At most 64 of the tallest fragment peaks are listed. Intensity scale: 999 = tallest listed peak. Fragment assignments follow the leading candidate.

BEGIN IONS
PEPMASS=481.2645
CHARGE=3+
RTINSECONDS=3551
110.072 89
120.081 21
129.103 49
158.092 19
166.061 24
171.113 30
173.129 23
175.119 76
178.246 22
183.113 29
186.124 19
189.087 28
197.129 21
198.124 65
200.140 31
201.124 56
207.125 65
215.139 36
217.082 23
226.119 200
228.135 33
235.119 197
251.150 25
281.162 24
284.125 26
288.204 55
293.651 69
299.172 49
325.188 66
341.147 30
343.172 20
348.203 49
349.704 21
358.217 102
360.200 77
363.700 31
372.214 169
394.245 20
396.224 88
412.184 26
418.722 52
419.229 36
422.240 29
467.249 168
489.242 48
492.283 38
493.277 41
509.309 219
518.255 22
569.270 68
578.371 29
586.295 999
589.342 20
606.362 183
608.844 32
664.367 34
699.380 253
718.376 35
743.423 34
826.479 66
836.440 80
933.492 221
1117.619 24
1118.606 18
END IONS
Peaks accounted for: 110.072 = imm. H; 158.092 = y1-NH3; 171.113 = int VA; 175.119 = y1; 198.124 = a2; 200.140 = int QV-CO; 207.125 = int PH-CO; 226.119 = b2; 228.135 = int QV; 235.119 = int PH; 251.150 = int HL; 293.651 = y5++; 299.172 = int QVA; 325.188 = b3; 341.147 = int PEN; 343.172 = y3-NH3; 348.203 = int LPH; 360.200 = y3; 363.700 = b7-NH3++; 372.214 = b7++; 396.224 = b4; 412.184 = int PENA; 418.722 = y7++; 467.249 = y8++; 489.242 = y4; 492.283 = b5-NH3; 509.309 = b5; 569.270 = y5-NH3; 578.371 = a6; 586.295 = y5; 606.362 = b6; 608.844 = y11++; 664.367 = y12-NH3++; 699.380 = y6; 743.423 = b7; 836.440 = y7; 933.492 = y8; 1117.619 = y10
Candidates:
- PQVALPHLPENAR, probability 90%
PTMs: none
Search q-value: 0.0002
Cleavage: one end was not made by the enzyme
Order not shown by the fragments: P1-Q2, N11-A12

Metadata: The sample was sourced from Moorella thermoacetica ATCC 39073. Recorded for this sample: strain: ATCC 39073. Digestion protease: trypsin. The spectra come from Orbitrap Fusion Lumos, and fragmentation was by HCD.